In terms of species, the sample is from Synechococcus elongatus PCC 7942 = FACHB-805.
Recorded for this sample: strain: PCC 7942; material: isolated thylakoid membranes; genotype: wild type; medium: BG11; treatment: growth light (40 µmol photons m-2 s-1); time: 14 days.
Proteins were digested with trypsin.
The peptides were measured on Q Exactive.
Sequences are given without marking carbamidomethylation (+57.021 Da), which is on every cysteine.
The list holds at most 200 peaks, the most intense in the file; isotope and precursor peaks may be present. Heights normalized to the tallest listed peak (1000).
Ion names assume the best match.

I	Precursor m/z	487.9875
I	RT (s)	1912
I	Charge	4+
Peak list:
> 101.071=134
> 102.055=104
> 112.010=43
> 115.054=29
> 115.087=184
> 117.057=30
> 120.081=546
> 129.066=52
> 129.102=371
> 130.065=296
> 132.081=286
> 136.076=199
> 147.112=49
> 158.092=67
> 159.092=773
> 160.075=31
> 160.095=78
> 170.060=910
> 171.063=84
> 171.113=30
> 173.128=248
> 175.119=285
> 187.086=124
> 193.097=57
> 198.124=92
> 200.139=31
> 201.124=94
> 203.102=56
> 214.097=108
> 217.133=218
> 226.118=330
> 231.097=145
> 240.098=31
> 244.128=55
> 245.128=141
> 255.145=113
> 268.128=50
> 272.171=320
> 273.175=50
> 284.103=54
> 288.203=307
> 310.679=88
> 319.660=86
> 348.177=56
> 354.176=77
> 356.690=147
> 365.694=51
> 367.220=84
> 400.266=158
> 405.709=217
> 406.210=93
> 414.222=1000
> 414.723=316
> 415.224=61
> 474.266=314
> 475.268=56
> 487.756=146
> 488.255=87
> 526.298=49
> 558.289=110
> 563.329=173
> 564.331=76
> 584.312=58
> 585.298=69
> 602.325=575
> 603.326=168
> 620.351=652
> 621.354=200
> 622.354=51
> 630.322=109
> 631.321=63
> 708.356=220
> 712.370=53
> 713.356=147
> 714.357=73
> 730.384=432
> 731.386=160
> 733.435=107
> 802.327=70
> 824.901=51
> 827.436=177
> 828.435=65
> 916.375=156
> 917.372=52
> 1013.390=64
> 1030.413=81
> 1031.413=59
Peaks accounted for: 175.119 -> y1 +R, 272.171 -> y2 +P, 400.266 -> y3 +K, 563.329 -> y4 +Y, 620.351 -> y5 +G, 310.679 -> y5^2+, 733.435 -> y6 +L, 367.220 -> y6^2+, 824.901 -> y15^2+, 158.092 -> y1-NH3, 255.145 -> y2-NH3, 284.103 -> b2-NH3, 102.055 -> imm. E, 136.076 -> imm. Y, 159.092 -> imm. W, 160.095 -> imm. W iso1, 273.175 -> y2 iso1, 564.331 -> y4 iso1, 621.354 -> y5 iso1, 622.354 -> y5 iso2
Putative peptide: WNSGREEEGGNLGYKPR
How sure: strong, 90%
Precursor error: +1.1 ppm; Bonds covered: 7 of 16; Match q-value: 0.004; Residues the ladder does not order: W1-N2, S3-N11